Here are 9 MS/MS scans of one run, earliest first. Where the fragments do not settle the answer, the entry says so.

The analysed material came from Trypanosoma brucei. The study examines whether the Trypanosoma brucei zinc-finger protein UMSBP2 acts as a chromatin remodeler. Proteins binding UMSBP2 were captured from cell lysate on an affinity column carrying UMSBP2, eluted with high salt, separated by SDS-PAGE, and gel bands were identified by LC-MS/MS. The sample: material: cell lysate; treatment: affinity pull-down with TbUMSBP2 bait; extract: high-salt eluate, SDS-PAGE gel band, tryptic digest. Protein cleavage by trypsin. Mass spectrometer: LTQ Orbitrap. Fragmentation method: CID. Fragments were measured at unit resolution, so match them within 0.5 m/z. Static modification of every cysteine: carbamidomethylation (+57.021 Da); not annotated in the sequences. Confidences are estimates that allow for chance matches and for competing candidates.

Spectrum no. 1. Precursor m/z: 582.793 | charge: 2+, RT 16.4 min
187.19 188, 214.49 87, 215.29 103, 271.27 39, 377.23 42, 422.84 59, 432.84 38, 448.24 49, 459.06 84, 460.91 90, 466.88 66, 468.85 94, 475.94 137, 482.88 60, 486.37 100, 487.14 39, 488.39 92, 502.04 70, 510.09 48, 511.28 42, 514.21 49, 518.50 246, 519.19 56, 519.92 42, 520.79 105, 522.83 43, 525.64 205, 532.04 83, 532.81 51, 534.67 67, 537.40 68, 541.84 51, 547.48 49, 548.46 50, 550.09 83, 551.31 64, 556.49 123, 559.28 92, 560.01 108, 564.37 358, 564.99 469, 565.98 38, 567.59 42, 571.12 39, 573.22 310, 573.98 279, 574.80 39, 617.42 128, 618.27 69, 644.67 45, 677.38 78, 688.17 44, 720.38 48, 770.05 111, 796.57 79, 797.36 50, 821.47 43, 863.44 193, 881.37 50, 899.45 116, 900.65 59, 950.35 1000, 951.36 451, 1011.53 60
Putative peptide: TISGESAAAETK, fairly confident, 95%
Backbone bonds with an ion: 6 of 11
Source protein: EF-hand domain-containing protein (Tb11.02.0170, Q386Q3)
Annotated peaks:
- 187.19: a2
- 215.29: b2
- 377.23: y3
- 448.24: y4
- 475.94: y10^2
- 488.39: b5
- 519.19: y5
- 677.38: y7
- 863.44: y9
- 899.45: b10-18
- 900.65: b10-18 M+1
- 950.35: y10
- 951.36: y10 M+1

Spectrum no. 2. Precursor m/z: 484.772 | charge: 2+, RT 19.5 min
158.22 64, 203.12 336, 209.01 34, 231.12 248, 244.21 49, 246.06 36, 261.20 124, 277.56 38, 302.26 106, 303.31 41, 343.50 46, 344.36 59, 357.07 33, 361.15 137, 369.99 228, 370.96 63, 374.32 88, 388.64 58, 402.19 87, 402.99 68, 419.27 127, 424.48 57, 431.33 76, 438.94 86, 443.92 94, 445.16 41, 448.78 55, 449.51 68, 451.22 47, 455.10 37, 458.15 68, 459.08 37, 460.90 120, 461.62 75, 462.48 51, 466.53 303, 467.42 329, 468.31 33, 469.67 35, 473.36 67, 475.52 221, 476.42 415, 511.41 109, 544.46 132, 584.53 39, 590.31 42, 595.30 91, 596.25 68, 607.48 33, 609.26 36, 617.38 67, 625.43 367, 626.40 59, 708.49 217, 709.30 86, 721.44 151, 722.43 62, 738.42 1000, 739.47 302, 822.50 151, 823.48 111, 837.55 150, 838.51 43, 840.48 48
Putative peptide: MVINHLNK, confident, 98%
Backbone bonds with an ion: 7 of 7
Source protein: CCT-theta (Tb10.6k15.2330, Q38AE5)
Annotated peaks:
- 203.12: a2
- 231.12: b2
- 244.21: y2-17
- 261.20: y2
- 344.36: b3
- 369.99: y6^2
- 374.32: y3
- 419.27: y7^2
- 511.41: y4
- 595.30: b5
- 625.43: y5
- 626.40: y5 M+1
- 708.49: b6
- 709.30: b6 M+1
- 721.44: y6-17
- 722.43: y6-17 M+1
- 738.42: y6
- 739.47: y6 M+1
- 822.50: b7
- 837.55: y7
- 838.51: y7 M+1

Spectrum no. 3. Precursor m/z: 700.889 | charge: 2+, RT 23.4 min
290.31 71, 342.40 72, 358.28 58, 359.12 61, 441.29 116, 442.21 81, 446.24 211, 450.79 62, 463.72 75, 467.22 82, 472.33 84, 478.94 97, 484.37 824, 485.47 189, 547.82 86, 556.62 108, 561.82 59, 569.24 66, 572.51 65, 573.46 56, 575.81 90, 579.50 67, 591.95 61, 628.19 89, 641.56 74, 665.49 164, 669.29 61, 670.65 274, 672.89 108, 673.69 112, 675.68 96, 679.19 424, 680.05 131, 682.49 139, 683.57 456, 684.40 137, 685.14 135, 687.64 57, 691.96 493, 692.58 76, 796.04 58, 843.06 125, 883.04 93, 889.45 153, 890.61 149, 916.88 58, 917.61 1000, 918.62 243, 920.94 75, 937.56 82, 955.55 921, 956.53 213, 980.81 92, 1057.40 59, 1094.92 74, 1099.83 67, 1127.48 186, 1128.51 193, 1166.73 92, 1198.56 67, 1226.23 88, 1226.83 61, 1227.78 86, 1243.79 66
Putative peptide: AFARPSGTEPIVR, confident, 98%
Backbone bonds with an ion: 7 of 12
Source protein: Phosphoacetylglucosamine mutase (Tb08.25L8.80, Q57XH7)
Annotated peaks:
- 290.31: b3
- 446.24: b4
- 484.37: y4
- 485.47: y4 M+1
- 556.62: y10^2
- 591.95: y11^2
- 665.49: y12^2
- 669.29: b7-18
- 691.96: p-18^2
- 889.45: a9
- 917.61: b9
- 918.62: b9 M+1
- 937.56: y9-18
- 955.55: y9
- 956.53: y9 M+1
- 1127.48: b11
- 1226.83: b12

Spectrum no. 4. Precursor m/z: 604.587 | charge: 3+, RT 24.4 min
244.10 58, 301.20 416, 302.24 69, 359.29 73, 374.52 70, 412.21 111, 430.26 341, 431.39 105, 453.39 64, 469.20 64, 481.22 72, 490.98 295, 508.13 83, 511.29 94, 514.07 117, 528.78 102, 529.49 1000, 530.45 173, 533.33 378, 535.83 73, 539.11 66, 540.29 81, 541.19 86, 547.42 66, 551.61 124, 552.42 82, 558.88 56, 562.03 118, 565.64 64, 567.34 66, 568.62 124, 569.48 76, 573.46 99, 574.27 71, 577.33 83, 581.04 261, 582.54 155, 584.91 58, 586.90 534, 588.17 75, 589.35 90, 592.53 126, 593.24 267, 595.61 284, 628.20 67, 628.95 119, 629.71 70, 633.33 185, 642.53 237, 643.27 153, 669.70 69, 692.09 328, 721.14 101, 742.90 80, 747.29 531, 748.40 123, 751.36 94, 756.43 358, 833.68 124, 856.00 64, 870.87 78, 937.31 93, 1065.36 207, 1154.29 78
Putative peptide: none found

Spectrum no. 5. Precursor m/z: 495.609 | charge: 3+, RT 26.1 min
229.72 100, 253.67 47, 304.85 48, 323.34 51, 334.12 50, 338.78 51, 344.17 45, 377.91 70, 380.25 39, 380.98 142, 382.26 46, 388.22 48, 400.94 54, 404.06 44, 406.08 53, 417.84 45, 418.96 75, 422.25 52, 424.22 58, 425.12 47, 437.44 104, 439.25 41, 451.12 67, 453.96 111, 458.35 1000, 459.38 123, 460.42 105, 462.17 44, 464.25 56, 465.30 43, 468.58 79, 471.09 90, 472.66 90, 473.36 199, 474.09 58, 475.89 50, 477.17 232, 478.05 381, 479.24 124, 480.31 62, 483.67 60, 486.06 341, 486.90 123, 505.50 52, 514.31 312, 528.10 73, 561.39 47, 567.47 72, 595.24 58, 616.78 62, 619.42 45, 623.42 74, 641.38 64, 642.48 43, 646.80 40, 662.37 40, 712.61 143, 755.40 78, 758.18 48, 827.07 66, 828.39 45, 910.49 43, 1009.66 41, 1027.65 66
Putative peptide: RLEEIADTVPVSR, confident, 98%
Backbone bonds with an ion: 3 of 12
Source protein: T-complex protein 1 subunit epsilon (Tb11.01.5860, Q382B2)
Annotated peaks:
- 229.72: y4^2
- 382.26: b3-17
- 458.35: y4
- 459.38: y4 M+1
- 514.31: b9^2
- 623.42: b5-18
- 641.38: b5
- 712.61: b6
- 1027.65: b9

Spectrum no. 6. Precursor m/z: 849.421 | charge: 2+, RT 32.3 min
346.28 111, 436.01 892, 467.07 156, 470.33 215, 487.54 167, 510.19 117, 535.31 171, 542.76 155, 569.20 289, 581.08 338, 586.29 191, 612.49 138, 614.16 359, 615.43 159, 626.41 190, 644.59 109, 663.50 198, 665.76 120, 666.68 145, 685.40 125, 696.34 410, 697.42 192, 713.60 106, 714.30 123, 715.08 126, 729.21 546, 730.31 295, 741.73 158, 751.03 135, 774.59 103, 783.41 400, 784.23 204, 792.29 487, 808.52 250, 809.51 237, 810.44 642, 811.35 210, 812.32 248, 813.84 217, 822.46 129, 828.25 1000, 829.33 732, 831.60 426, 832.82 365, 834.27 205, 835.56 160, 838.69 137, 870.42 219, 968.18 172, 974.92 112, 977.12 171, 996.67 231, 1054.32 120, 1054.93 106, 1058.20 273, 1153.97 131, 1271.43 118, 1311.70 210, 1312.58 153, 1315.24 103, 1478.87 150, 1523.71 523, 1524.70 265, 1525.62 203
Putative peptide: FGYFVVDPETRPDR, confident, 99%
Backbone bonds with an ion: 6 of 13
Source protein: glutamine--tRNA ligase (Tb09.160.3730, Q38F32)
Annotated peaks:
- 436.01: y7^2
- 542.76: y9^2
- 586.29: a5
- 614.16: b5
- 665.76: y11^2
- 685.40: a6
- 810.44: b7-18
- 811.35: b7-18 M+1
- 828.25: b7
- 870.42: y7
- 1054.32: b9
- 1311.70: b11
- 1312.58: b11 M+1
- 1523.71: b13
- 1524.70: b13 M+1

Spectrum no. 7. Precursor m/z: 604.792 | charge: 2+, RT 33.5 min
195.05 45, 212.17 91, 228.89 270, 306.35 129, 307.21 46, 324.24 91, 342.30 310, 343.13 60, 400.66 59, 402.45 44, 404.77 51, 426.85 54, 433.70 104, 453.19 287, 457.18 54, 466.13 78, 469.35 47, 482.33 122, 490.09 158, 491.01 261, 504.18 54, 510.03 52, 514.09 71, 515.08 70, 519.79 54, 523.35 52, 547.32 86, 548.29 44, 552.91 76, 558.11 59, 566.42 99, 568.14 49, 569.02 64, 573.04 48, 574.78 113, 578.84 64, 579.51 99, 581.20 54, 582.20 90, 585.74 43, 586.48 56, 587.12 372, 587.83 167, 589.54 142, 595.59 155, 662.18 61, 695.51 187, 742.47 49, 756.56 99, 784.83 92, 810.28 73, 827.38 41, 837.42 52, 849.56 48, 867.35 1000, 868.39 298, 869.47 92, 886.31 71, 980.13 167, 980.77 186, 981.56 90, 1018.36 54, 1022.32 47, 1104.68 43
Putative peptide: NNLGDELFMR, confident, 99%
Backbone bonds with an ion: 6 of 9
Source protein: RNA helicase (Tb05.45E22.770, Q57Z07)
Annotated peaks:
- 212.17: b2-17
- 306.35: y2
- 324.24: b3-18
- 342.30: b3
- 453.19: y3
- 491.01: y8^2
- 566.42: y4
- 695.51: y5
- 756.56: b7
- 849.56: y7-18
- 867.35: y7
- 868.39: y7 M+1
- 980.77: y8

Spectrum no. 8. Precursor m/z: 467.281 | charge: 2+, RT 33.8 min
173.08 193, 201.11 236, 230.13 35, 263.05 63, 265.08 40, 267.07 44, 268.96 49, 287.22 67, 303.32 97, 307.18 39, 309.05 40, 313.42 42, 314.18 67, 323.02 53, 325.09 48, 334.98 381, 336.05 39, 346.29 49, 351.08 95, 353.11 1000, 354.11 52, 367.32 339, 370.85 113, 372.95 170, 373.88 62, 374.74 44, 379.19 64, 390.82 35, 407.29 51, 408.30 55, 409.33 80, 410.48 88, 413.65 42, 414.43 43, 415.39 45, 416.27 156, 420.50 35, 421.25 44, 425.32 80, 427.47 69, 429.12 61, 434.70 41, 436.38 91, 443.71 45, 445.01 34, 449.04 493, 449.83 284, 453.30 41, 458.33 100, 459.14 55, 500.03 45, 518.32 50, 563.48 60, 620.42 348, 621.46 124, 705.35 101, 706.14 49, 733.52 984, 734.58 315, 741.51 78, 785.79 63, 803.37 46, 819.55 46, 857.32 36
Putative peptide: TVLGFLQR, confident, 98%
Backbone bonds with an ion: 5 of 7
Annotated peaks:
- 173.08: a2
- 201.11: b2
- 303.32: y2
- 314.18: b3
- 353.11: b4-18
- 354.11: b4-18 M+1
- 367.32: y6^2
- 416.27: y3
- 458.33: p-18^2
- 518.32: b5
- 563.48: y4
- 620.42: y5
- 621.46: y5 M+1
- 733.52: y6
- 734.58: y6 M+1
- 741.51: b7-18

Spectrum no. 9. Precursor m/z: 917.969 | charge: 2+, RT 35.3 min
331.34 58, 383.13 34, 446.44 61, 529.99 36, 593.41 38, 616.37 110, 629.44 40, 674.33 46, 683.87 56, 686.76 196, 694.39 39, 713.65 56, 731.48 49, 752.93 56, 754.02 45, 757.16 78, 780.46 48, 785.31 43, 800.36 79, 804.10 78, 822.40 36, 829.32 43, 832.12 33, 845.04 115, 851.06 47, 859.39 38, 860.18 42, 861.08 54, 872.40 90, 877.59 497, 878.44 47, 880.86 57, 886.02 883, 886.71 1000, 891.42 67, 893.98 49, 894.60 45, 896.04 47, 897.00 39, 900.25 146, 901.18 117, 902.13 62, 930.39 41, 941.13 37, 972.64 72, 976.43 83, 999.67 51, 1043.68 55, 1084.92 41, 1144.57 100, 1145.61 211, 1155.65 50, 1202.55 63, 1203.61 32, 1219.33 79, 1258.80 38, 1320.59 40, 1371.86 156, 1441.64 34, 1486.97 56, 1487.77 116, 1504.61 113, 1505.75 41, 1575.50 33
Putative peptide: NSM[+15.9949]DNITALKDVADALK, confident, 99%
Backbone bonds with an ion: 12 of 16
Source protein: PX domain-containing protein (Tb07.26A24.860, Q57X66)
Annotated peaks:
- 331.34: y3
- 446.44: y4
- 616.37: y6
- 629.44: y12^2
- 674.33: b6-17
- 731.48: y7
- 845.04: b16^2
- 859.39: y8
- 861.08: y16^2
- 972.64: y9
- 976.43: b9
- 1043.68: y10
- 1144.57: y11
- 1202.55: b11-17
- 1203.61: b11-17 M+1
- 1371.86: y13
- 1487.77: b14-17
- 1504.61: b14
- 1505.75: b14 M+1